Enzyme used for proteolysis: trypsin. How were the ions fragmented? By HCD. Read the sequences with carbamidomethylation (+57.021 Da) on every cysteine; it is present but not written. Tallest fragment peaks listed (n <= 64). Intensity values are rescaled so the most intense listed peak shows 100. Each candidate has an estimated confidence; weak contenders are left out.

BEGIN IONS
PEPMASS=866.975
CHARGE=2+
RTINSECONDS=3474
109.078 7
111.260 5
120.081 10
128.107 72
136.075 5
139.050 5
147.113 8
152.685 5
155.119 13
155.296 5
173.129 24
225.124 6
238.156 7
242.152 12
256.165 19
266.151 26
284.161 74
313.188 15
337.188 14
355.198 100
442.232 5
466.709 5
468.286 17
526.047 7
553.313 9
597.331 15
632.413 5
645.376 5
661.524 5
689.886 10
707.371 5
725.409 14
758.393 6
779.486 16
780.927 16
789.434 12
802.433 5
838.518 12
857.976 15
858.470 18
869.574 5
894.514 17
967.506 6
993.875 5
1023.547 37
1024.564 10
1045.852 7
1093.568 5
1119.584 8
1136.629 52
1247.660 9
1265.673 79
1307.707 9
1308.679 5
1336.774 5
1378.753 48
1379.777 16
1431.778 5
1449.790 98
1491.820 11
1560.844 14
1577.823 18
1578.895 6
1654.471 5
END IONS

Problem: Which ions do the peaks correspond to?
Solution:
147.113: y(1)
553.313: y(4)
779.486: y(6)
894.514: y(7)
1023.547: y(8)
1136.629: y(9)
1265.673: y(10)
1378.753: y(11)
689.886: y(11)^2+
1449.790: y(12)
725.409: y(12)^2+
1577.823: y(13)
789.434: y(13)^2+
284.161: b(2)
355.198: b(3)
468.286: b(4)
597.331: b(5)
1119.584: y(9)-17
1247.660: y(10)-18
1431.778: y(12)-18
1560.844: y(13)-17
780.927: y(13)-17^2+
266.151: b(2)-18
337.188: b(3)-18
128.107: a(1)
256.165: a(2)
857.976: prec-18^2+
858.470: prec-17^2+
313.188: int(QAI)
442.232: int(QAIE)
136.075: immonium Y

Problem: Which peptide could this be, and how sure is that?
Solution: (ac)-IQAIELEDLLRYSK
Confidence: 99%

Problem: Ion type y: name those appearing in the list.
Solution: y1, y4, y6, y7, y8, y9, y10, y11, y12 and y13.

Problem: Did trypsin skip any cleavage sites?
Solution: Missed cleavages: 1; C-terminal to R11.